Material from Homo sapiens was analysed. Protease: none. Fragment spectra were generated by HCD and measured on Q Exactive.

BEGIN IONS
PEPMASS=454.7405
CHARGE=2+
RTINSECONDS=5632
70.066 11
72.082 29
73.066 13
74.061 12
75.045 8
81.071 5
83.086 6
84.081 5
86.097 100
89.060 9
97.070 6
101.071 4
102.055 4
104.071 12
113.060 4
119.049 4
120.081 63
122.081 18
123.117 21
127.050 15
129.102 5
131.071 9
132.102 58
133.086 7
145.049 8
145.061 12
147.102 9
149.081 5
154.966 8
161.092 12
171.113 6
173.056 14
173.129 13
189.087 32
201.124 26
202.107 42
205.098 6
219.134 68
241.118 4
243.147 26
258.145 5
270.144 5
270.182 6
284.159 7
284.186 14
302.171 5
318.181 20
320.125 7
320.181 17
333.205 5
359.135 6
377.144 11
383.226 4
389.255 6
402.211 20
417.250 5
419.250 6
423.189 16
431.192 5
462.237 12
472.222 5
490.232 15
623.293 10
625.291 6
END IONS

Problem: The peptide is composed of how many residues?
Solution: Its length is 9 residues.

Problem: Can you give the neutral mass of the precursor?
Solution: It is 907.466 Da, since (m/z − 1.00728) × 2 gives that value.

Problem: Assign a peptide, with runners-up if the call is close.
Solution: GDFGLVTSL, 99%

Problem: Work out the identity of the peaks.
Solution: 86.097 is L/I immonium, 219.134 is y2, 120.081 is F immonium, 132.102 is y1, 189.087 is internal TS, 72.082 is V immonium, 201.124 is y2-H2O, 318.181 is internal FGL, 320.181 is y3, 490.232 is b5, 173.056 is b2, 161.092 is internal TS-CO, 462.237 is a5, 74.061 is T immonium, 145.061 is a2, 377.144 is b4, 320.125 is b3, 205.098 is internal FG, 270.182 is internal GLV, 359.135 is b4-H2O, 171.113 is internal GL, 419.250 is y4, 302.171 is y3-H2O, 472.222 is b5-H2O, 417.250 is internal FGLV

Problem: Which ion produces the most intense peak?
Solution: What appears at m/z 86.097 is L/I immonium, namely the immonium ion of leucine or isoleucine.